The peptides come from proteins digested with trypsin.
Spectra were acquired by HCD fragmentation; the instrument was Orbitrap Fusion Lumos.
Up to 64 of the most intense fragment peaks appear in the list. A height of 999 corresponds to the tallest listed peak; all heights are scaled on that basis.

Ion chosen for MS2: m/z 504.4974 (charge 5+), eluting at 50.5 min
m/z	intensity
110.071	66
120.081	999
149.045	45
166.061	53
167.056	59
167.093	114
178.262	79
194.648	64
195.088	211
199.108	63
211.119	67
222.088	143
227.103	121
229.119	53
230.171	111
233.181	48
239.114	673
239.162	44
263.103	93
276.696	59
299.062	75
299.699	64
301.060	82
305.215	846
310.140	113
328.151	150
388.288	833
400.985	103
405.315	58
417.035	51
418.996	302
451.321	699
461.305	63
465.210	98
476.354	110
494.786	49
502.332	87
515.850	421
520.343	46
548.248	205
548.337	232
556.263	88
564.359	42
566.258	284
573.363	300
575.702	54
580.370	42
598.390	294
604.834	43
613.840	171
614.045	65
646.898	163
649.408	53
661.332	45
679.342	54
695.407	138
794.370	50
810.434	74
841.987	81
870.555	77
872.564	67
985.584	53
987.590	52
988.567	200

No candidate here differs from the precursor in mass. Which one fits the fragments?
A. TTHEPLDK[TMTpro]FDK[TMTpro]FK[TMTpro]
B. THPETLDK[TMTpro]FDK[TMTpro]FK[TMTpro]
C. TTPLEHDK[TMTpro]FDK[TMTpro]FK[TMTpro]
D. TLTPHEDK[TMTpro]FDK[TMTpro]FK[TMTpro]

B fits best. For the b and y ions, the match counts are 12 for A, 14 for B, 11 for C and 11 for D.

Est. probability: 99%
Assignments: 110.071 (immonium H), 120.081 (immonium F), 199.108 (int PE-CO), 211.119 (a(2)), 227.103 (int PE), 229.119 (int LD), 239.114 (b(2)), 263.103 (int FD), 299.699 (y(2)^2), 305.215 (whole tag), 310.140 (int PET-H2O), 328.151 (int PET), 451.321 (y(1)), 465.210 (b(4)), 515.850 (y(3)^2), 520.343 (int DK[TMTpro]-CO), 548.248 (b(5)-H2O), 548.337 (int DK[TMTpro]), 556.263 (int PETLD), 564.359 (y(4)-H2O^2), 566.258 (b(5)), 573.363 (y(4)^2), 575.702 (y(6)^3), 598.390 (y(2)), 604.834 (b(8)-H2O^2), 613.840 (b(8)^2), 614.045 (y(7)^3), 646.898 (y(5)^2), 661.332 (b(6)-H2O), 679.342 (b(6)), 695.407 (int DK[TMTpro]F), 794.370 (b(7)), 810.434 (int DK[TMTpro]FD), 988.567 (int PETLDK[TMTpro])